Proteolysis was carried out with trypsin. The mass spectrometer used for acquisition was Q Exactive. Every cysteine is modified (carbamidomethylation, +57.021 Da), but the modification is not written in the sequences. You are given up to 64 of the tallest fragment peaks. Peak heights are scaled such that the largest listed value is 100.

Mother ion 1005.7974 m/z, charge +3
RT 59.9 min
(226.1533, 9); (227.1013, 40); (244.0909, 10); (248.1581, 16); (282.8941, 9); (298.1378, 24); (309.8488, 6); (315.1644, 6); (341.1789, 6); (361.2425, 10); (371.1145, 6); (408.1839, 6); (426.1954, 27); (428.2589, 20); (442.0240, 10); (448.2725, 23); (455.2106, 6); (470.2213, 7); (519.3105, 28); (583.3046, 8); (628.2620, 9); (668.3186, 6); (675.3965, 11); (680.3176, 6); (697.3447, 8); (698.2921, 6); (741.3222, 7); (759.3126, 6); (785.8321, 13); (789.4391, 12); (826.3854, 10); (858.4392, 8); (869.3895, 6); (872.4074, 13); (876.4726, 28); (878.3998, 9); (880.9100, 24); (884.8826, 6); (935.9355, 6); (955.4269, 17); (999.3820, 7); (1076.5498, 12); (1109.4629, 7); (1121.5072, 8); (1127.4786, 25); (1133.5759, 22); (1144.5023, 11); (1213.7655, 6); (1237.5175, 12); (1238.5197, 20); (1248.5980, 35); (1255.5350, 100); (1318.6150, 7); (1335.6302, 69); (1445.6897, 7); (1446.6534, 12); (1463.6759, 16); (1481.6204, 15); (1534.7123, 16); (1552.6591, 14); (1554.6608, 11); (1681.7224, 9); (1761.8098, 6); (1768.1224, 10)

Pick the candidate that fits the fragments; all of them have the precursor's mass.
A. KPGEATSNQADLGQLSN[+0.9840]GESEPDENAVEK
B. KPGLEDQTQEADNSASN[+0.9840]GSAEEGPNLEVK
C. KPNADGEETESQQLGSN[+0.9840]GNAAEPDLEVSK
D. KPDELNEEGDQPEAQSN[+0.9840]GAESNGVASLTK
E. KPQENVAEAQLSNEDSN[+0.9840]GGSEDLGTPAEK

D
Matched b and y ions stand at 1 for A, 1 for B, 1 for C, 27 for D and 1 for E.

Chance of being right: 99%
Annotated peaks:
- 226.1533: b2
- 227.1013: b4-NH3(2+)
- 244.0909: internal-NE
- 248.1581: y2
- 298.1378: internal-PEA
- 315.1644: internal-GVAS
- 341.1789: b3
- 361.2425: y3
- 426.1954: internal-QPEA
- 448.2725: y4
- 455.2106: internal-PDEL
- 470.2213: b4
- 519.3105: y5
- 583.3046: b5
- 668.3186: y14(2+)
- 675.3965: y7
- 680.3176: b6-NH3
- 697.3447: b6
- 698.2921: internal-PDELNE
- 741.3222: b13(2+)
- 789.4391: y8
- 826.3854: b7
- 872.4074: y18-NH3(2+)
- 876.4726: y9
- 880.9100: y18(2+)
- 935.9355: y19-H2O(2+)
- 955.4269: b8
- 1076.5498: y11
- 1109.4629: b10-H2O
- 1127.4786: b10
- 1133.5759: y12
- 1237.5175: b11-H2O
- 1238.5197: b11-NH3
- 1248.5980: y13
- 1255.5350: b11
- 1318.6150: y14-NH3
- 1335.6302: y14
- 1445.6897: y15-H2O
- 1446.6534: y15-NH3
- 1463.6759: y15
- 1481.6204: b13
- 1534.7123: y16
- 1552.6591: b14